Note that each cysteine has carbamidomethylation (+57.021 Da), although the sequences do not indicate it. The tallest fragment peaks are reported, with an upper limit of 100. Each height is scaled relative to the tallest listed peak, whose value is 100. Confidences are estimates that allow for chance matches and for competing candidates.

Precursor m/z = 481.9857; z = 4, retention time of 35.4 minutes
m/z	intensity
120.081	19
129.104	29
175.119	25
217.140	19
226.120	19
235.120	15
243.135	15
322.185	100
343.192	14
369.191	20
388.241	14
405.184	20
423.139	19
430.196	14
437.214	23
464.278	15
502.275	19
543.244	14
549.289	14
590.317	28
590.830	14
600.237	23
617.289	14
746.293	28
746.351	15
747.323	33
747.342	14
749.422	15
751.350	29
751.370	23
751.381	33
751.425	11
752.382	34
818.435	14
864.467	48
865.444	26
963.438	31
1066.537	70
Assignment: DKVCNELAMLGKEDFR
Probability correct: 0.99
PTMs: only the fixed ones | Calculated monoisotopic mass: 1923.9183 Da | Error: -2.4 ppm | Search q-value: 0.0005 | From protein: Vitamin D-binding protein (Gc, P21614) | Protein positions: 26-41 | Precursor neutral mass: 1923.914 Da | Order taken from the database: D1-V3, C4-E6, A8-M9, G11-E13
Explained peaks:
F immonium: 120.081
y(1)+: 175.119
b(2)-H2O+: 226.120
internal EL: 243.135
y(2)+: 322.185
b(3)+: 343.192
b(7)++: 430.196
y(3)+: 437.214
y(10)++: 590.317
b(5)-NH3+: 600.237
y(6)+: 751.370
y(7)+: 864.467
y(9)+: 1066.537

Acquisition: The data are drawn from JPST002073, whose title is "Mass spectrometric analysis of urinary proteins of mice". Taxonomy: Mus musculus. Conditions of this sample: material: urine. Proteins were cut into peptides with trypsin. Run on TripleTOF 5600.